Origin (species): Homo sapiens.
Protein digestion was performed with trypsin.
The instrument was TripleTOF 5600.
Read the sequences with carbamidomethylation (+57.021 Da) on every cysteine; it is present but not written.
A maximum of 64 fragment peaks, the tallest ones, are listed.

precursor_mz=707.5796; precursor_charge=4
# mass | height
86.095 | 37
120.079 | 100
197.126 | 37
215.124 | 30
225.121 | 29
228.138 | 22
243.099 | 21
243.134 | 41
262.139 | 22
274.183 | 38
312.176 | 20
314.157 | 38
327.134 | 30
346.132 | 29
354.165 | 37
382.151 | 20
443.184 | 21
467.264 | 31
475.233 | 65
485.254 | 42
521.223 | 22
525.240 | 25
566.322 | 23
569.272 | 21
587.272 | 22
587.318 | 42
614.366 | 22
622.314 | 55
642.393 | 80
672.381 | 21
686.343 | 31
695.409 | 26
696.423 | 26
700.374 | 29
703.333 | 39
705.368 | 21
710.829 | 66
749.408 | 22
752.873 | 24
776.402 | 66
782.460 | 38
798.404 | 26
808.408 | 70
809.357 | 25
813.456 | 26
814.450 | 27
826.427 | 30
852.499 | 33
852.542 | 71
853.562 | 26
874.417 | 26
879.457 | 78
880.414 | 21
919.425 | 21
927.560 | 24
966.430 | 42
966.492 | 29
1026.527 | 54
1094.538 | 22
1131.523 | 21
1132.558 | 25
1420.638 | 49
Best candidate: ELELVQNAFFTDPNDQSAWFYHR - 90%
Chemical formula: C130H179N33O39
Calculated mass: 2826.3038 Da
Error: -5.1 ppm
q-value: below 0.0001
Precursor neutral mass: 2826.289 Da
Stretches of unproven order: E1-L2, E3-L4, V5-N7, A8-D12, P13-D15, Q16-W19, H22-R23
Peaks accounted for: imm(L/I) (86.095), imm(F) (120.079), b_2-H2O (225.121), b_2 (243.134), y_2 (312.176), b_3-H2O (354.165), y_3 (475.233), b_4 (485.254), b_5-H2O (566.322), y_4 (622.314), precursor-NH3++++ (703.333), y_11++ (710.829), b_7-H2O (808.408), b_7 (826.427), b_8-H2O (879.457), b_9-H2O (1026.527), y_8 (1094.538), y_11 (1420.638)